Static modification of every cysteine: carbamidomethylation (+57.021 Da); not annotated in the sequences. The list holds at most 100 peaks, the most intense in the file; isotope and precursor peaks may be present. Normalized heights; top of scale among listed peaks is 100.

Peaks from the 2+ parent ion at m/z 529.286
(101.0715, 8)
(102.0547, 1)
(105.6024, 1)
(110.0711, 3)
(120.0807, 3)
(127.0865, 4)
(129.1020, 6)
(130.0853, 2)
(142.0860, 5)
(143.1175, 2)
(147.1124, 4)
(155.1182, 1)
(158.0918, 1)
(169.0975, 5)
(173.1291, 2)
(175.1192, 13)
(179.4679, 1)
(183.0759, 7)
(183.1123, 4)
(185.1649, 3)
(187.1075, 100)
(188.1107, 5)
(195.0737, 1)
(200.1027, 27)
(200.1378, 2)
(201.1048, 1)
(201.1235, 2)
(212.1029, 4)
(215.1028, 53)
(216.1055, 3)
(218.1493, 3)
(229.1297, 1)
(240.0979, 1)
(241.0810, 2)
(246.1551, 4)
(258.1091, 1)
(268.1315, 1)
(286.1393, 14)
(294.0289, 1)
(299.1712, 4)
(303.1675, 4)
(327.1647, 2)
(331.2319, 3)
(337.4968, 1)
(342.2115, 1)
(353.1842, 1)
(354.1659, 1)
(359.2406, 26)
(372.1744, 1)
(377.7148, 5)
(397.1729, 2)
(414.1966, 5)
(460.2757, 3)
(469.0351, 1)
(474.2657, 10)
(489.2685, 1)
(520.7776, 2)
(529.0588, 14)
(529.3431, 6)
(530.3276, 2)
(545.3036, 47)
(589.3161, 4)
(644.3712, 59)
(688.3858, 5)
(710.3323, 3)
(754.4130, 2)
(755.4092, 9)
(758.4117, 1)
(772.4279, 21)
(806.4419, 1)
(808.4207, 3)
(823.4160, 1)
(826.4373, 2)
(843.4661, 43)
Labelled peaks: y1 at 175.1192; y2 at 246.1551; y3 at 359.2406; y4 at 474.2657; y5 at 545.3036; y6 at 644.3712; y7 at 772.4279; y8 at 843.4661; b2 at 215.1028; b3 at 286.1393; b4 at 414.1966; y1-NH3 at 158.0918; y2-NH3 at 229.1297; y3-NH3 at 342.2115; y7-H2O at 754.4130; y7-NH3 at 755.4092; y7-H2O(2+) at 377.7148; y8-NH3 at 826.4373; b3-H2O at 268.1315; b4-NH3 at 397.1729; a2 at 187.1075; precursor-NH3(2+) at 520.7776; internal AQ at 200.1027; internal VAQ at 299.1712; Imm-Q at 101.0715; a2 iso1 at 188.1107; internal AQ iso1 at 201.1048; b2 iso1 at 216.1055
Match: DVAQVADIAR
Confidence: 99%
Formula: C44H76N14O16 | Monoisotopic mass: 1056.5564 Da | Bond coverage: 8 of 9

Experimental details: The digest was prepared with trypsin. These spectra were measured on Orbitrap Fusion. The peak lists were processed by MaxQuant, which moves fragments of known charge to their 1+ m/z.